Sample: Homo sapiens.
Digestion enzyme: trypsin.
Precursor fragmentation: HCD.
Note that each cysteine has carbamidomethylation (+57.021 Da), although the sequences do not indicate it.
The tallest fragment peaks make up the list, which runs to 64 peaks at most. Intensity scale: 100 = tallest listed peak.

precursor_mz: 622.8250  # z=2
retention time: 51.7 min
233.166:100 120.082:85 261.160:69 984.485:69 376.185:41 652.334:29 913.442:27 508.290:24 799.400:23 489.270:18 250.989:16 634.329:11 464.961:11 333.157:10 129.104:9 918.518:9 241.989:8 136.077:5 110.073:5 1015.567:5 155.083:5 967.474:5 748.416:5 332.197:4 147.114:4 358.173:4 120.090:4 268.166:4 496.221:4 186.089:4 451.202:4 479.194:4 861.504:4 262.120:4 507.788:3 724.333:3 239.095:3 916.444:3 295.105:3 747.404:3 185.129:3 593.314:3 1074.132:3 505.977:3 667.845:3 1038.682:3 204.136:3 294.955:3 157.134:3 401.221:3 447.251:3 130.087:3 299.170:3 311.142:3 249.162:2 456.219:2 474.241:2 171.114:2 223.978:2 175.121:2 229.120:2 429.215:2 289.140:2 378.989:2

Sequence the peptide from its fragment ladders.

Precursor: m/z 622.8250; charge: 2+; neutral mass: 1243.635 Da.

The y series goes from the C-terminus, and its starting value is water plus a proton (19.018):
y1 147.114: +128.096 = K
y2 204.136: +57.022 = G
y4 376.185: +172.049 = a gap consistent with D + G
y5 489.270: +113.085 = L/I
y6 652.334: +163.064 = Y
y7 799.400: +147.066 = F
y8 913.442: +114.042 = N
From the last y ion to the whole peptide (MH+): 331.20 = a gap that this step does not resolve

Take a proton (1.007) as the start and read the b series from the N-terminus:
b2 261.160: +260.153 = a gap consistent with F + L/I
b3 332.197: +71.037 = A
b5 593.314: +261.117 = a gap consistent with F + N
b ion 984.485: +391.171 = a gap that this step does not resolve
What remains between the final b ion and the whole peptide (MH+, less water)? 242.15 = a gap consistent with K + N

The complement of y 376.185 lies 115.02 from b 984.485: a gap consistent with D
The complement of y 204.136 lies 57.03 from b 984.485: G

From these steps alone: [260.153]ANFYL[115.02]GGK. Mass does not tell L from I, so L stands for either.

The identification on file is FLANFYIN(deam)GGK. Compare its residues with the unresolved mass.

FL weighs 260.152, for the gap of 260.153.
N(deam) weighs 115.027, for the gap of 115.02.
Calculated mass 1243.624 Da; observed 1243.635 Da.

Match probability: 0.99
Identified fragments: 120.082 = F immonium; 129.104 = y1-H2O; 130.087 = y1-NH3; 136.077 = Y immonium; 147.114 = y1; 157.134 = internal LA-CO; 185.129 = internal LA; 186.089 = internal AN; 204.136 = y2; 229.120 = internal IN(deam); 233.166 = a2; 261.160 = b2; 262.120 = internal NF; 311.142 = internal FY; 332.197 = b3; 333.157 = internal ANF; 358.173 = y4-H2O; 376.185 = y4; 429.215 = b4-NH3; 489.270 = y5; 496.221 = internal ANFY; 593.314 = b5; 652.334 = y6; 799.400 = y7; 913.442 = y8; 967.474 = b8-NH3; 984.485 = b8